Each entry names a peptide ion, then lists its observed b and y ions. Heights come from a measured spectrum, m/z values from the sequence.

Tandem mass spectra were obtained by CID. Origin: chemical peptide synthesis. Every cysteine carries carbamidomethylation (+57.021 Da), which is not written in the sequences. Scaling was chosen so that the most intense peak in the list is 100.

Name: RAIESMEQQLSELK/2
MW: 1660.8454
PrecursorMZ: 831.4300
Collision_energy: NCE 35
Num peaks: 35
260.197 20 y2
341.230 10 b3
389.239 7 y3
409.197 9 b7++
423.240 3 y7++
470.272 30 b4
473.227 10 b8++
476.271 27 y4
537.256 28 b9++
553.282 4 y9++
557.304 12 b5
589.356 16 y5
593.798 20 b10++
596.798 2 y10++
637.314 9 b11++
661.319 4 y11++
688.345 28 b6
701.835 13 b12++
717.414 19 y6
753.379 6 y13++
758.377 10 b13++
817.387 59 b7
845.473 13 y7
945.446 44 b8
974.515 9 y8
1073.504 61 b9
1105.556 5 y9
1186.589 64 b10
1192.588 29 y10
1273.620 27 b11
1321.630 7 y11
1402.663 100 b12
1434.714 3 y12
1505.752 8 y13
1515.747 52 b13

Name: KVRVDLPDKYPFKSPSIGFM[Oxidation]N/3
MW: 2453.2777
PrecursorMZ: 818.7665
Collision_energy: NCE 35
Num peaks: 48
228.171 1 b2
242.174 1 b4++
280.096 8 y2
356.229 2 b6++
384.272 2 b3
404.756 2 b7++
427.165 4 y3
462.269 8 b8++
483.340 3 b4
484.186 7 y4
498.745 1 y9++
526.317 20 b9++
572.279 2 y10++
597.270 8 y5
598.367 88 b5
607.848 100 b10++
620.805 27 y11++
656.375 5 b11++
684.302 6 y6
702.337 22 y12++
711.451 22 b6
729.909 23 b12++
766.384 24 y13++
781.355 21 y7
793.956 42 b13++
808.504 6 b7
837.472 10 b14++
868.387 16 y8
872.424 5 y15++
885.999 4 b15++
923.531 41 b8
928.966 37 y16++
929.515 37 b16++
986.057 87 b17++
986.480 87 y17++
996.482 8 y9
1014.568 29 b18++
1051.626 23 b9
1088.102 77 b19++
1143.550 3 y10
1161.619 15 b20++
1163.599 4 y20++
1214.689 16 b10
1240.603 53 y11
1403.666 6 y12
1458.810 1 b12
1531.761 1 y13
1646.788 1 y14

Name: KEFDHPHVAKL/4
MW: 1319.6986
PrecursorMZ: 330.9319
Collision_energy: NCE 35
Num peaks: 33
132.102 4 y1
166.121 3 y3++
203.110 1 b3++
215.655 73 y4++
219.771 1 b5+++
222.143 2 y6+++
252.122 1 b6+++
258.145 1 b2
260.197 11 y2
267.829 100 y7+++
284.184 14 y5++
297.808 15 b7+++
306.171 1 y8+++
331.234 11 y3
332.711 11 y6++
354.510 2 b9+++
355.194 20 y9+++
377.680 1 b6++
397.209 4 b10+++
401.240 11 y7++
405.213 5 b3
430.302 31 y4
446.209 28 b7++
458.754 4 y8++
495.743 1 b8++
520.240 10 b4
531.262 9 b9++
567.361 3 y5
596.809 1 y10++
657.299 2 b5
664.414 1 y6
891.411 1 b7
916.500 1 y8

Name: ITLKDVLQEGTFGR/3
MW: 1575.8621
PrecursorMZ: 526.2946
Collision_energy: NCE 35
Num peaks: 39
175.119 1 y1
190.108 1 y3++
215.139 17 b2
232.140 8 y2
240.632 1 y4++
269.143 1 y5++
286.176 1 b5++
328.223 1 b3
333.664 3 y6++
335.710 1 b6++
379.209 21 y3
392.252 12 b7++
397.693 20 y7++
454.235 4 y8++
456.282 100 b8++
456.318 100 b4
480.257 14 y4
503.769 1 y9++
537.278 40 y5
549.314 17 b10++
561.283 1 y10++
571.345 1 b5
599.838 14 b11++
625.330 4 y11++
666.321 38 y6
670.413 15 b6
673.372 66 b12++
681.872 49 y12++
701.882 1 b13++
732.396 11 y13++
783.497 41 b7
794.379 5 y7
907.463 1 y8
911.556 10 b8
1006.532 1 y9
1040.599 1 b9
1097.620 1 b10
1121.559 1 y10
1198.668 1 b11

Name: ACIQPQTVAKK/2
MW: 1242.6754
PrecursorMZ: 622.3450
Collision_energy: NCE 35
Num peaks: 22
232.075 14 b2
275.208 1 y2
345.159 3 b3
346.245 1 y3
386.240 1 y7++
445.313 1 y4
450.269 1 y8++
473.218 2 b4
506.811 100 y9++
546.361 2 y5
549.292 1 b10++
570.270 1 b5
586.826 4 y10++
674.420 1 y6
698.329 1 b6
771.472 24 y7
799.377 1 b7
898.445 2 b8
899.531 6 y8
969.482 1 b9
1012.615 39 y9
1097.577 1 b10

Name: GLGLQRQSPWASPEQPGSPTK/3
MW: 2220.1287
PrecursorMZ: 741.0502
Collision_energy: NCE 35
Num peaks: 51
228.134 1 b3
245.137 1 y5++
248.160 1 y2
293.663 1 y6++
313.193 2 b6++
341.218 2 b4
345.213 13 y3
357.693 1 y7++
377.222 1 b7++
420.738 4 b8++
422.214 1 y8++
432.245 3 y4
469.264 4 b9++
469.277 4 b5
470.740 42 y9++
489.267 2 y5
514.256 24 y10++
549.775 3 y11++
586.320 43 y6
597.823 57 b11++
625.378 3 b6
641.339 89 b12++
642.815 3 y12++
689.865 3 b13++
691.341 23 y13++
714.378 8 y7
753.437 5 b7
754.386 6 b14++
798.886 1 y15++
840.469 25 b8
843.421 7 y8
876.937 7 y16++
895.453 4 b17++
937.521 1 b9
938.969 36 b18++
940.473 100 y9
987.495 1 b19++
997.508 1 y18++
1027.505 49 y10
1038.019 4 b20++
1082.561 1 y20++
1098.543 19 y11
1123.601 8 b10
1194.638 10 b11
1281.670 19 b12
1284.622 2 y12
1378.723 1 b13
1381.675 2 y13
1468.707 1 y14
1507.765 1 b14
1876.930 1 b18

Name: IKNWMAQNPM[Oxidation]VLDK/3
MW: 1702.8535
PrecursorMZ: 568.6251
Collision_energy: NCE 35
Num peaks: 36
188.116 1 y3++
242.186 7 b2
262.140 11 y2
271.658 1 b4++
311.167 2 y5++
337.178 2 b5++
356.229 4 b3
359.694 50 y6++
372.697 5 b6++
375.224 10 y3
416.715 15 y7++
436.726 13 b7++
474.292 12 y4
480.745 15 y8++
493.747 31 b8++
516.263 30 y9++
542.274 19 b9++
542.309 19 b4
581.783 7 y10++
615.792 4 b10++
621.328 5 y5
665.326 8 b11++
673.349 27 b5
718.380 100 y6
721.868 15 b12++
731.844 29 y12++
744.386 21 b6
779.381 25 b13++
795.892 15 y13++
832.423 49 y7
872.445 11 b7
960.482 7 y8
986.488 17 b8
1031.519 4 y9
1162.559 1 y10
1329.644 1 b11

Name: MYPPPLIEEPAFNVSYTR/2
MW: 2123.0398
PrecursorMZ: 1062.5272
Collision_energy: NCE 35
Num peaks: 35
392.164 4 b3
439.230 3 y3
489.217 5 b4
526.262 7 y4
586.269 2 b5
592.291 1 y10++
625.330 5 y5
656.812 1 y11++
699.353 9 b6
739.373 12 y6
769.896 2 y13++
812.438 47 b7
818.422 62 y14++
866.949 99 y15++
886.442 4 y7
941.480 15 b8
957.479 8 y8
997.007 31 y17++
1054.532 65 y9
1070.523 3 b9
1167.575 2 b10
1183.574 39 y10
1238.613 3 b11
1312.617 100 y11
1385.681 5 b12
1425.701 21 y12
1499.724 3 b13
1538.785 3 y13
1598.792 5 b14
1635.838 23 y14
1685.824 2 b15
1732.891 34 y15
1829.943 8 y16
1848.888 1 b16
1949.935 2 b17

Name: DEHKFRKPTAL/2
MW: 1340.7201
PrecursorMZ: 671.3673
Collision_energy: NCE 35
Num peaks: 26
203.139 1 y2
245.077 2 b2
265.171 1 y5++
304.187 1 y3
329.153 1 b5++
343.221 1 y6++
382.136 2 b3
401.239 4 y4
407.204 1 b6++
471.251 3 b7++
510.231 1 b4
529.334 2 y5
549.333 21 y9++
570.301 2 b9++
605.820 100 b10++
657.299 3 b5
685.436 1 y6
813.400 1 b6
832.504 1 y7
941.495 3 b7
960.599 1 y8
1038.548 1 b8
1097.658 9 y9
1139.596 1 b9
1210.633 5 b10
1226.700 1 y10

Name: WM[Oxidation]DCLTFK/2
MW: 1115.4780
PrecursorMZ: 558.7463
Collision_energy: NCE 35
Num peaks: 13
294.181 17 y2
334.122 14 b2
395.229 17 y3
449.149 6 b3
465.707 1 y7++
508.313 5 y4
609.180 2 b4
668.344 16 y5
722.264 4 b5
783.371 100 y6
823.311 4 b6
930.406 26 y7
970.380 4 b7

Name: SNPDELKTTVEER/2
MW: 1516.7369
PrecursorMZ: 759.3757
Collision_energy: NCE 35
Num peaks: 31
299.135 1 b3
304.162 8 y2
414.162 1 b4
431.735 1 y7++
433.204 3 y3
443.219 1 b8++
488.277 1 y8++
493.743 1 b9++
532.273 3 y4
543.205 2 b5
543.277 2 b10++
552.798 3 y9++
607.799 1 b11++
610.312 1 y10++
633.320 9 y5
656.289 4 b6
658.838 100 y11++
672.320 1 b12++
715.860 3 y12++
734.368 29 y6
784.384 1 b7
862.463 19 y7
885.431 3 b8
975.547 13 y8
986.479 1 b9
1085.547 1 b10
1104.589 6 y9
1214.590 4 b11
1219.616 2 y10
1316.669 6 y11
1343.633 1 b12

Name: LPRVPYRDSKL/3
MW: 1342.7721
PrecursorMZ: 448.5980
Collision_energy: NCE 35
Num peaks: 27
132.102 4 y1
174.118 1 y3++
184.126 1 b3++
211.144 1 b2
260.197 1 y2
282.187 1 b5++
347.229 18 y3
363.719 17 b6++
367.245 3 b3
439.740 19 y7++
441.769 3 b7++
462.256 1 y4
466.314 2 b4
489.274 1 y8++
499.283 80 b8++
542.799 10 b9++
563.366 1 b5
567.325 1 y9++
606.846 91 b10++
615.851 100 y10++
618.357 1 y5
726.430 9 b6
781.420 1 y6
878.473 1 y7
882.531 1 b7
977.541 1 y8
997.558 1 b8

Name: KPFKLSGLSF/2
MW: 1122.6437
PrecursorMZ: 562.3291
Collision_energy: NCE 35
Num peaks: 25
166.086 16 y1
226.155 12 b2
253.118 45 y2
307.705 1 b5++
351.221 3 b6++
366.202 2 y3
373.223 9 b3
376.221 2 y7++
379.732 3 b7++
423.224 5 y4
436.274 23 b8++
449.755 2 y8++
479.790 74 b9++
498.282 66 y9++
501.318 9 b4
510.256 8 y5
614.402 16 b5
623.340 7 y6
701.434 14 b6
751.435 16 y7
758.456 6 b7
871.540 63 b8
898.503 27 y8
958.572 24 b9
995.556 100 y9